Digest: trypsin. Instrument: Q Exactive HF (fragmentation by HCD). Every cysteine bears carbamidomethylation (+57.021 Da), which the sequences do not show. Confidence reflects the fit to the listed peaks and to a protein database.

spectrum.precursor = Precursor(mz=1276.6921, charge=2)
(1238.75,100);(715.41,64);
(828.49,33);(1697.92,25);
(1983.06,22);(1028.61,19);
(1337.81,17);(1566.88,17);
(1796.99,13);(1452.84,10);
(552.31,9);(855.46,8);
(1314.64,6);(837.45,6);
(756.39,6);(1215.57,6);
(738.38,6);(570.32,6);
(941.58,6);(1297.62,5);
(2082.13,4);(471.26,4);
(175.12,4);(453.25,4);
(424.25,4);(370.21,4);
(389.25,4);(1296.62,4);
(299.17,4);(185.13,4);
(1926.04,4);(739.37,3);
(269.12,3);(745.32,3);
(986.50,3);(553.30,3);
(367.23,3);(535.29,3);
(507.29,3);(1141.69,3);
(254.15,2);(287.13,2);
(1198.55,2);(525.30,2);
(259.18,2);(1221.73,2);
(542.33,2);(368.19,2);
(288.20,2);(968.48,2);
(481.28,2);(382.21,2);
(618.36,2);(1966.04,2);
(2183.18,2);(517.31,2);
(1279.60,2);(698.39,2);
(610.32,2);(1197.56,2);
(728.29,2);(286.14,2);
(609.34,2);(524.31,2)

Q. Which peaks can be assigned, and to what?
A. 175.12: y1, 288.20: y2, 389.25: y3, 517.31: y4, 618.36: y5, 715.41: y6, 828.49: y7, 941.58: y8, 1028.61: y9, 1141.69: y10, 1238.75: y11, 1337.81: y12, 1452.84: y13, 1566.88: y14, 1697.92: y15, 1796.99: y16, 1926.04: y17, 1983.06: y18, 2082.13: y19, 2183.18: y20, 185.13: b2, 370.21: b4, 471.26: b5, 570.32: b6, 756.39: b8, 855.46: b9, 986.50: b10, 1215.57: b12, 1314.64: b13, 698.39: y6-NH3, 1221.73: y11-NH3, 1966.04: y18-NH3, 453.25: b5-H2O, 552.31: b6-H2O, 553.30: b6-NH3, 609.34: b7-H2O, 610.32: b7-NH3, 738.38: b8-H2O, 739.37: b8-NH3, 837.45: b9-H2O, 968.48: b10-H2O, 1197.56: b12-H2O, 1198.55: b12-NH3, 1296.62: b13-H2O, 1297.62: b13-NH3, 542.33: a6, 269.12: internal GQT-H2O, 286.14: internal VGE, 287.13: internal GQT, 299.17: internal LGQ

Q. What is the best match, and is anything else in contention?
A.
1. ALGQTVGEVMNDVPISILPTQTLR | confident

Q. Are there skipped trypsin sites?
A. Missed cleavages: none.

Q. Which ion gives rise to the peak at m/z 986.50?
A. Assignment for m/z 986.50: b10, i.e. the first 10 residues (ALGQTVGEVM), charge 1+.

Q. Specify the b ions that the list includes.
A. b2, b4, b5, b6, b8, b9, b10, b12 and b13.